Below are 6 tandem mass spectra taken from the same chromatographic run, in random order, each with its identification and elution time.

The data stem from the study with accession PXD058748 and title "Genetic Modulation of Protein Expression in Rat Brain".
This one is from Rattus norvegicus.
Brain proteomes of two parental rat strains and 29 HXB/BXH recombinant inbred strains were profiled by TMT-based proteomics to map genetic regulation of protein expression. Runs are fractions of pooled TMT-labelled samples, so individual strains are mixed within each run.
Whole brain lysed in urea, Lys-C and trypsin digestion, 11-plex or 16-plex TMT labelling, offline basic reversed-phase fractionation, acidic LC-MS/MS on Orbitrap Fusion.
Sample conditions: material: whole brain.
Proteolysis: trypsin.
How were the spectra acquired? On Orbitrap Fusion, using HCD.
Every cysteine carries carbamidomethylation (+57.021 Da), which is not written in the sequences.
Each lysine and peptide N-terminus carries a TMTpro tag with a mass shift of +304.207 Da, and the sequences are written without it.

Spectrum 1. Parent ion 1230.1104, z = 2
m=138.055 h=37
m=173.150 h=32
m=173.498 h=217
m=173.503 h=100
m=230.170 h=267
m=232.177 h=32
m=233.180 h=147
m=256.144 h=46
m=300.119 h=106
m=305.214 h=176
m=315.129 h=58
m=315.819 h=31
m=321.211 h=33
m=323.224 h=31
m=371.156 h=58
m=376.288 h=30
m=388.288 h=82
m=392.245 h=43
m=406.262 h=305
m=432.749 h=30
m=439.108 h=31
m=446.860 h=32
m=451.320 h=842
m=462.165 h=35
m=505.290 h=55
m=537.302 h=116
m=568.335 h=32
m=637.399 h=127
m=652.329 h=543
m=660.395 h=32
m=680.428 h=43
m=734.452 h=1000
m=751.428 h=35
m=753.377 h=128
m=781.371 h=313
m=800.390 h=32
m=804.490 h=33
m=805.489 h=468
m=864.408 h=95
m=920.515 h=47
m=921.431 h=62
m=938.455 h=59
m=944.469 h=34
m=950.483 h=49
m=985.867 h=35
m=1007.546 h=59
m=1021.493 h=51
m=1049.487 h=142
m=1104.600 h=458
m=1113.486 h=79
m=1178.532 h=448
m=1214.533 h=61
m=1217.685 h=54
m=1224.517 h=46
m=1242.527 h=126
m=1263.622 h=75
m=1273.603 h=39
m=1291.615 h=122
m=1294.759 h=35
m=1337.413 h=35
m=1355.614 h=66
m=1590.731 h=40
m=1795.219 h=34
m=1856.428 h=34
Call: TMDEM(ox)GQEIPSDAPWK
Assignment confidence: 99%
Explained peaks: internal-PSD (300.119); whole tag (305.214); internal-GQE (315.129); internal-PSDA (371.156); b1 (406.262); y1 (451.320); internal-EM(ox)GQ (462.165); b2 (537.302); y2 (637.399); b3 (652.329); y3 (734.452); a4 (753.377); b4 (781.371); y4 (805.489); b5-CH4SO (864.408); y5 (920.515); b6-CH4SO (921.431); y6 (1007.546); b7-CH4SO (1049.487); y7 (1104.600); b7 (1113.486); b8-CH4SO (1178.532); a8 (1214.533); y8 (1217.685); b8-H2O (1224.517); b8 (1242.527); b9-CH4SO (1291.615); b9 (1355.614); b12-CH4SO (1590.731)
RT (min): 56.0

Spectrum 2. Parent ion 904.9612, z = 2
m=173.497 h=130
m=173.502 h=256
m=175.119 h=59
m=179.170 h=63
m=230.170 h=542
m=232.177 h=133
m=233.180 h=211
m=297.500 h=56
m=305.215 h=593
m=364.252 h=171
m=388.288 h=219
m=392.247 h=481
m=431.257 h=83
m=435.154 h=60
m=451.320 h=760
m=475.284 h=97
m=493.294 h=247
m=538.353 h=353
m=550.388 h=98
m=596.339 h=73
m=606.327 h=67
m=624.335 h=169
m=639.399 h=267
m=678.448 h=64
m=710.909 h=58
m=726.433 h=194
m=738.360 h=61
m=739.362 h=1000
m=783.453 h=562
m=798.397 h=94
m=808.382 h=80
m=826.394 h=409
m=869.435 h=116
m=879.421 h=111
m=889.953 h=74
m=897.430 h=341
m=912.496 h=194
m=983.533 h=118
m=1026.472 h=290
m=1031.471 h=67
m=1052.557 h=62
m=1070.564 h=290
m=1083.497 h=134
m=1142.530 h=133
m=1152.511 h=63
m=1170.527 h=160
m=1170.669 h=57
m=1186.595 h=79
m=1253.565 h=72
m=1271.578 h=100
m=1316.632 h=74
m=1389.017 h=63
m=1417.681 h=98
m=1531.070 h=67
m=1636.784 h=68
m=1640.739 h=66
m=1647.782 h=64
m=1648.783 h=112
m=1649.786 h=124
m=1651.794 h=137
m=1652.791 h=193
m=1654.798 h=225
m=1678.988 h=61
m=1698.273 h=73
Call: STMDSAEGSTSK
Assignment confidence: 99%
Explained peaks: whole tag (305.215); a1 (364.252); b1 (392.247); internal-TMDS (435.154); y1 (451.320); b2-H2O (475.284); b2 (493.294); y2 (538.353); a3 (596.339); b3-H2O (606.327); b3 (624.335); y3 (639.399); y4 (726.433); b4 (739.362); y5 (783.453); a5 (798.397); b5-H2O (808.382); b5 (826.394); a6 (869.435); b6-H2O (879.421); b6 (897.430); y6 (912.496); y7 (983.533); b7 (1026.472); y8-H2O (1052.557); y8 (1070.564); b8 (1083.497); a9 (1142.530); b9-H2O (1152.511); b9 (1170.527); b10-H2O (1253.565); b10 (1271.578); y10 (1316.632); y11 (1417.681)
RT (min): 18.1

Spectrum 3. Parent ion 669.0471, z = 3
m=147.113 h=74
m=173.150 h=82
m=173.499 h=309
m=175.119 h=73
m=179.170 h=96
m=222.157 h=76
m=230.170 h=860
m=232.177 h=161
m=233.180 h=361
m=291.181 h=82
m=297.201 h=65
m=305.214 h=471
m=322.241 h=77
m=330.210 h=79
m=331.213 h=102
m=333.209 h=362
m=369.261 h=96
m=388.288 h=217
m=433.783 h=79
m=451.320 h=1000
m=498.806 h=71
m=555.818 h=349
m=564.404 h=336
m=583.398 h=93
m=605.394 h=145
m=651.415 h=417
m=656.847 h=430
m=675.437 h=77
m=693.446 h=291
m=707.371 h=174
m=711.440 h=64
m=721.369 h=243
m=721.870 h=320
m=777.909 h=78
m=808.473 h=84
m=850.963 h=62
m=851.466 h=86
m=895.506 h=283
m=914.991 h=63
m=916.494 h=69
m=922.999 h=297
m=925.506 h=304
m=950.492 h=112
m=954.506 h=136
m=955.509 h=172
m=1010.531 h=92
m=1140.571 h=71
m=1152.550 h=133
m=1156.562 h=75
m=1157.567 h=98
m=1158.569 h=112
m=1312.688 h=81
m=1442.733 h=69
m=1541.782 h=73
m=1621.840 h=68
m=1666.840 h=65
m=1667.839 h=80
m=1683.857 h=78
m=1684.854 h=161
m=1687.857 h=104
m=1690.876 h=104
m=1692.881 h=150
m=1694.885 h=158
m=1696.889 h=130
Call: KEEDSDEIK
Assignment confidence: 99%
Explained peaks: whole tag (305.214); b1^2 (369.261); b2^2 (433.783); y1 (451.320); b4^2 (555.818); y2 (564.404); b6^2 (656.847); y3-H2O (675.437); y3 (693.446); b7^2 (721.369); b7^2 M+1 (721.870); b8^2 (777.909); y4 (808.473); y5 (895.506); y6 (1010.531); b6 (1312.688)
RT (min): 23.6

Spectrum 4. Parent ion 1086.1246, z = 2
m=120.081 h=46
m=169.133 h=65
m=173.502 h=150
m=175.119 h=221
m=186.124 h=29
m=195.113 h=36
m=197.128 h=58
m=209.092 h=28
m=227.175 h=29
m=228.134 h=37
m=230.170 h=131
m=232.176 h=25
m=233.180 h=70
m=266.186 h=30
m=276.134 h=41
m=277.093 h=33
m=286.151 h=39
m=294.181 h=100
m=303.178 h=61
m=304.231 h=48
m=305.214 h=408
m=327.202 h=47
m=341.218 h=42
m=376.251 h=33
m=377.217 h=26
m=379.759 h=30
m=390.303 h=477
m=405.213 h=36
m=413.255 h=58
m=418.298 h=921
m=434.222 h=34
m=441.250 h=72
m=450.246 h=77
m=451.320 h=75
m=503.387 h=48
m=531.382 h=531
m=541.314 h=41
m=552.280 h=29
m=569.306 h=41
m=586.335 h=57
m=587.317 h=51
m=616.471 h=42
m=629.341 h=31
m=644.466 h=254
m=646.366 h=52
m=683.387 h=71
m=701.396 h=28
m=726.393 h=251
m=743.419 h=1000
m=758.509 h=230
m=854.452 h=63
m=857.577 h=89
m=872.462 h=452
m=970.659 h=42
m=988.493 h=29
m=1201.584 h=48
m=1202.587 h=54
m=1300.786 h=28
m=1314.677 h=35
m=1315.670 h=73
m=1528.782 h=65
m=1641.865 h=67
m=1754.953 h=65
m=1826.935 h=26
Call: IIINVLDVDEPPVFQR
Assignment confidence: 99%
Explained peaks: F immonium (120.081); internal-PV-CO (169.133); y1 (175.119); internal-PP (195.113); internal-PV (197.128); internal-II (227.175); internal-IN (228.134); internal-FQ (276.134); y2-NH3 (286.151); internal-PPV (294.181); y2 (303.178); whole tag (305.214); internal-INV (327.202); internal-IIN (341.218); a1 (390.303); b1 (418.298); internal-PPVF (441.250); y3 (450.246); a2 (503.387); b2 (531.382); internal-PPVFQ (569.306); a3 (616.471); y5-NH3 (629.341); b3 (644.466); y5 (646.366); y6-NH3 (726.393); y6 (743.419); b4 (758.509); y7-H2O (854.452); b5 (857.577); y7 (872.462); b6 (970.659); y10 (1201.584); y10 M+1 (1202.587); y11 (1314.677)
RT (min): 94.9

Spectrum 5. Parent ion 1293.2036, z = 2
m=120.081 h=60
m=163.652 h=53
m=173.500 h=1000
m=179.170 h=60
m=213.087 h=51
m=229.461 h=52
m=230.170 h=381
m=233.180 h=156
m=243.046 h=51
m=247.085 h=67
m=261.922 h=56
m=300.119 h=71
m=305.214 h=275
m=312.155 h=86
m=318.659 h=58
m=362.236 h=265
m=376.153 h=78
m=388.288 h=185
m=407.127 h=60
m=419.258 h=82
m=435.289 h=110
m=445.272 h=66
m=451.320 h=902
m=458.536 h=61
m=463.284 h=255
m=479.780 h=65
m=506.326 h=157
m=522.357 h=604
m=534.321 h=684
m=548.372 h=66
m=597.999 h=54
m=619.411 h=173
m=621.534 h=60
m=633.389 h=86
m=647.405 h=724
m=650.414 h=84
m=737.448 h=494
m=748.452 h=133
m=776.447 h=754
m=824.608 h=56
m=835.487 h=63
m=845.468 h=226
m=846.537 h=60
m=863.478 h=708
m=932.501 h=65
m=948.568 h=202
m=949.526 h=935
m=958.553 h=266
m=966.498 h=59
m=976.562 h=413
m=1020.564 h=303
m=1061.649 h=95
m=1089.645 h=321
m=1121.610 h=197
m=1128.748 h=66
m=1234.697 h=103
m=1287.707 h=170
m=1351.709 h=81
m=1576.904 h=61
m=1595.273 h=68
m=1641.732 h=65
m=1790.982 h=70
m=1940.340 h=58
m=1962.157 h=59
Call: GTALESLIM(ox)DITAPDSQAK
Assignment confidence: 99%
Explained peaks: internal-PD (213.087); internal-PDS (300.119); whole tag (305.214); b1 (362.236); internal-IM(ox)D (376.153); a2 (435.289); b2-H2O (445.272); y1 (451.320); b2 (463.284); a3 (506.326); y2 (522.357); b3 (534.321); a4 (619.411); y3-NH3 (633.389); b4 (647.405); y3 (650.414); y4 (737.448); a5 (748.452); b5 (776.447); a6 (835.487); b6-H2O (845.468); b6 (863.478); y6-NH3 (932.501); a7 (948.568); y6 (949.526); b7-H2O (958.553); b7 (976.562); y7 (1020.564); a8 (1061.649); b8 (1089.645); y8 (1121.610); y9 (1234.697); b10-CH4SO (1287.707); b10 (1351.709)
RT (min): 95.8

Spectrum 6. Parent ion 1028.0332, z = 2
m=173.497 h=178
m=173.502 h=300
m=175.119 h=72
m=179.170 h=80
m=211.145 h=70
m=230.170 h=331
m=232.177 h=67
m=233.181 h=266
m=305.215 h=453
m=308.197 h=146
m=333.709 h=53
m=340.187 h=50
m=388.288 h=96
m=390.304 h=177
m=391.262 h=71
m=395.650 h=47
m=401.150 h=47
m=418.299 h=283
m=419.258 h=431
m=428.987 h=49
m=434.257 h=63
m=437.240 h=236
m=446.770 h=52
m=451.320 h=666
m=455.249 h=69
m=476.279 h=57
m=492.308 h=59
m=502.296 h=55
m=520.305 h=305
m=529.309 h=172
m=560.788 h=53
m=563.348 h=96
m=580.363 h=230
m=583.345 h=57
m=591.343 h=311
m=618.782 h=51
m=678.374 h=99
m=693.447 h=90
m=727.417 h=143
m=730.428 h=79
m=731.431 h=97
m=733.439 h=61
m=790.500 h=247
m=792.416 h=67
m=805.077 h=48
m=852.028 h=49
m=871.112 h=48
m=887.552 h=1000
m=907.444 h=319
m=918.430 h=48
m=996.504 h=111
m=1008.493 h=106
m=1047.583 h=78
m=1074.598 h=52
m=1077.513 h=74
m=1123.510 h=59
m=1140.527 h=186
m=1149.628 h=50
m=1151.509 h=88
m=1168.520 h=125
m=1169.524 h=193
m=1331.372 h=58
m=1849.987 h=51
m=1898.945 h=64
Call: NTASNDTCPPLEK
Assignment confidence: 99%
Explained peaks: internal-PL (211.145); whole tag (305.215); internal-PPL (308.197); internal-PLE (340.187); a1 (391.262); b1 (419.258); internal-PPLE (437.240); y1 (451.320); a2 (492.308); b2-H2O (502.296); b2 (520.305); a3 (563.348); y2 (580.363); b3 (591.343); b4 (678.374); y3 (693.447); y4 (790.500); b5 (792.416); y5 (887.552); b6 (907.444); b7 (1008.493); y6 (1047.583); a8 (1140.527); b8 (1168.520)
RT (min): 30.4